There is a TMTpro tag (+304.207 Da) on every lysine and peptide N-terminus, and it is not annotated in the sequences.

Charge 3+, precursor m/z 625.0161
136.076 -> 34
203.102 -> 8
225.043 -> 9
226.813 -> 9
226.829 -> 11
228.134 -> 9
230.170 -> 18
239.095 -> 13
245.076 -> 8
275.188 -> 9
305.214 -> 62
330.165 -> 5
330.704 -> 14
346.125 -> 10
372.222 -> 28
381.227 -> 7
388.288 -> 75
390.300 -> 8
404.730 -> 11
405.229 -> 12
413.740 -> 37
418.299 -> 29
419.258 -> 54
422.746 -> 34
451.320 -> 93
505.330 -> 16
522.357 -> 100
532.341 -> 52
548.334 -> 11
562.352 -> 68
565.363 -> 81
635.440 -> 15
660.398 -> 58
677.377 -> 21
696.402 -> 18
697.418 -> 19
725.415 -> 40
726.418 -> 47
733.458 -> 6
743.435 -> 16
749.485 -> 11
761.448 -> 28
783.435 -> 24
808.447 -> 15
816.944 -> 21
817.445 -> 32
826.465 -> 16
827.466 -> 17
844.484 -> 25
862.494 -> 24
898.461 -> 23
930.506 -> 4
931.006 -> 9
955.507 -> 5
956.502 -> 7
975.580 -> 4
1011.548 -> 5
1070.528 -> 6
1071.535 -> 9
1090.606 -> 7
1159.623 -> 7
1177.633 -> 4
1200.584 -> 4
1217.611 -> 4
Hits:
#1 NLQTTLDSMNK - firm, 99%
Calculated monoisotopic mass: 1872.0272 Da
Precursor mass error: -0.4 ppm
Cleavages seen: 10 of 10
Neutral mass: 1872.026 Da
Order not shown by the fragments: none
Marked peaks: 451.320 [y1], 565.363 [y2], 305.214 [cleaved tag], 660.398 [b3], 419.258 [b1], 532.341 [b2], 761.448 [b4], 844.484 [b5-18], 783.435 [y4], 862.494 [b5], 898.461 [y5], 696.402 [y3], 743.435 [b4-18], 548.334 [y2-17], 1159.623 [b8-18], 1090.606 [b7], 1011.548 [y6], 330.165 [internal TLD], 975.580 [b6], 1177.633 [b8]
Probable second peptide in the scan: LSGYTEDEKLNIAK/4 at m/z 624.11, with 505.330 [b2], 522.357 [y2], 562.352 [b3], 635.440 [y3], 725.415 [b4], 749.485 [y4], 826.465 [b5], 955.507 [b6], 1070.528 [b7]

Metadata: Digested with trypsin. The instrument used was Orbitrap Fusion Lumos.